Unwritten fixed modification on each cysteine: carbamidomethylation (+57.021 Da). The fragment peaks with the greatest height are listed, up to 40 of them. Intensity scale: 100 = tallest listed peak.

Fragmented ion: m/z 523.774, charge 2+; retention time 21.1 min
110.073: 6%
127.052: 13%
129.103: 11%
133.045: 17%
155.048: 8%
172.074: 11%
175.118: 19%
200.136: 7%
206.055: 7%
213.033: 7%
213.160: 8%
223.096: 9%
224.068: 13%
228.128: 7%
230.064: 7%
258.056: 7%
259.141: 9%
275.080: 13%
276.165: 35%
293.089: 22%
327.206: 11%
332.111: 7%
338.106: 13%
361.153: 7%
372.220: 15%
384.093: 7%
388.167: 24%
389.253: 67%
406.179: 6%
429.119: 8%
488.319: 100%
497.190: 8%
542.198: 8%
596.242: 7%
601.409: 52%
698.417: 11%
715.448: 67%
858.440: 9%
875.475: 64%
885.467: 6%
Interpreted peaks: 175.118 is y1 | 276.165 is y2 | 389.253 is y3 | 488.319 is y4 | 601.409 is y5 | 715.448 is y6 | 875.475 is y7 | 172.074 is b2 | 259.141 is y2-17 | 372.220 is y3-17 | 698.417 is y6-17 | 858.440 is y7-17 | 155.048 is b2-17 | 429.119 is b4-17 | 542.198 is b5-17 | 213.160 is internal LV | 275.080 is internal NC | 327.206 is internal NLV | 388.167 is internal CNL
Candidate: GNCNLVLTR - high
PTMs: only the fixed ones | Theoretical neutral mass: 1045.5339 Da | Bond coverage: 7 of 8 | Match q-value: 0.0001 | Protein match: BPTI/Kunitz inhibitor domain-containing protein (G1T2R0) | Residues: 53-61 | Species: Oryctolagus cuniculus | Residues whose order the peaks leave open: G1-N2

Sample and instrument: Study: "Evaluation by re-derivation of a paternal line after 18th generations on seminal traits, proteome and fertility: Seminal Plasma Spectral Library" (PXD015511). The material is from Oryctolagus cuniculus. Recorded for this sample: strain: paternal line R; material: seminal plasma; extract: 1D SDS-PAGE gel slices, in-gel trypsin digest. Digest: trypsin. Instrument = TripleTOF 5600.